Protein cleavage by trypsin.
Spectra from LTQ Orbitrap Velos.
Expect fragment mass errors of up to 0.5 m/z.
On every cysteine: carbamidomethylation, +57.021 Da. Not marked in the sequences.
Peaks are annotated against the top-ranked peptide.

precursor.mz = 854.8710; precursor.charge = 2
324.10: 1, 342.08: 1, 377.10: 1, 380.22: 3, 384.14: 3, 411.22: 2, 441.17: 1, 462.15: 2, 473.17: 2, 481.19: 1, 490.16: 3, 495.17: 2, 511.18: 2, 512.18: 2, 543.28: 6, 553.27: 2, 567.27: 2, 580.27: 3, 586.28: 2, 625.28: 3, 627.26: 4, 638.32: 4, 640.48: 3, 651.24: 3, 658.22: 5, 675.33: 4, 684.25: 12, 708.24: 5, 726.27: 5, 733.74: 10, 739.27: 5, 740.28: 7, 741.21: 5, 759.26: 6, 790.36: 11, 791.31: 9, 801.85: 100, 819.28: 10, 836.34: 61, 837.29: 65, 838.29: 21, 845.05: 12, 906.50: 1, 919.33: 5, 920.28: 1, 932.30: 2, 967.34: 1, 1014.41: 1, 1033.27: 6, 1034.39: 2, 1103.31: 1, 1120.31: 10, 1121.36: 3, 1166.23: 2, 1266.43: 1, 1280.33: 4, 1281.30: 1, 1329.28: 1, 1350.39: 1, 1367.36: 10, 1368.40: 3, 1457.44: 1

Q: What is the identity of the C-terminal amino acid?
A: Arginine (R).

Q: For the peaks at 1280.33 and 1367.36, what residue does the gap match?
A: Here the gap is 87.03, a match for serine (S) with its residue mass of 87.03.

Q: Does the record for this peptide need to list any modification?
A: Yes, report a heavy SILAC label on R14.

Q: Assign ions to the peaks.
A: 380.22 -> y3, 543.28 -> y4, 759.26 -> y6, 919.33 -> y7, 1120.31 -> y9, 1280.33 -> y10, 1367.36 -> y11, 684.25 -> y11(2+), 733.74 -> y12(2+), 675.33 -> y11-H2O(2+), 790.36 -> b7 or y13(2+), 920.28 -> y7 isotope, 1121.36 -> y9 isotope, 1281.30 -> y10 isotope, 1368.40 -> y11 isotope

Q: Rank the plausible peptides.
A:
#1 ELVSCSNCTDYQAR[+6.0201] - 99%